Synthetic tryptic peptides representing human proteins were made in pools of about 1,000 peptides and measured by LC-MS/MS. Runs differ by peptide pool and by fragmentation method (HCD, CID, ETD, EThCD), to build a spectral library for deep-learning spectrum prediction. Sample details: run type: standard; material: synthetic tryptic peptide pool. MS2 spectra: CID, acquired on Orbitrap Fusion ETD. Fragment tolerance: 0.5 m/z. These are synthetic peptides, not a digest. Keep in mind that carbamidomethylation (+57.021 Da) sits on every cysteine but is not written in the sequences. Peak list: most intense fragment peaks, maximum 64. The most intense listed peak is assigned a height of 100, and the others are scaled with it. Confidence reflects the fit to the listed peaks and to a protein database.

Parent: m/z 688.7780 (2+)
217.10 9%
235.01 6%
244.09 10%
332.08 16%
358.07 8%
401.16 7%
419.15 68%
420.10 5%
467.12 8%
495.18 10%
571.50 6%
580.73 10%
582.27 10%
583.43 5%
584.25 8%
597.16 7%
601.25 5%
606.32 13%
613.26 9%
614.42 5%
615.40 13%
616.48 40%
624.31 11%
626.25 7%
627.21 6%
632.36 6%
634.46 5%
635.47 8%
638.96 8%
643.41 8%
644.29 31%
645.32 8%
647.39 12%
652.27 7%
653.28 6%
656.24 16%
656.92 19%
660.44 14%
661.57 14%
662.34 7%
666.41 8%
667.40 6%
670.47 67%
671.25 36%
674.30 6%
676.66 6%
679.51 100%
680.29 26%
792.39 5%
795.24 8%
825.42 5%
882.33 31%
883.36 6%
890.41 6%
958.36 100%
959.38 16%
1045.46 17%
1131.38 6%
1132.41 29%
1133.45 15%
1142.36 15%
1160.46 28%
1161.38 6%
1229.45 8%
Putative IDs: {"SEDYGKDYPSSE": 0.99}
Modified residues: none | Elemental formula: C58H81N13O26 | Monoisotopic mass: 1375.5416 Da | Precursor error: -0.1 ppm | Intensity explained: 50% | Cleavages seen: 8 of 11 | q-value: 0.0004 | Measured neutral mass: 1375.541 Da | Specificity: one end was not made by the enzyme | Stretches of unproven order: S1-E2, K6-D7, P9-S10
Fragment ions:
b2	217.10
y2	235.01
b3	332.08
y4-H2O	401.16
y4	419.15
y4 isotope	420.10
a4	467.12
b4	495.18
y10++	580.73
y5	582.27
b11++	615.40
a6	652.27
parent-H2O++	679.51
b7	795.24
y7	825.42
y8	882.33
y8 isotope	883.36
b8	958.36
b8 isotope	959.38
y9	1045.46
b10	1142.36
y10	1160.46
y10 isotope	1161.38
b11	1229.45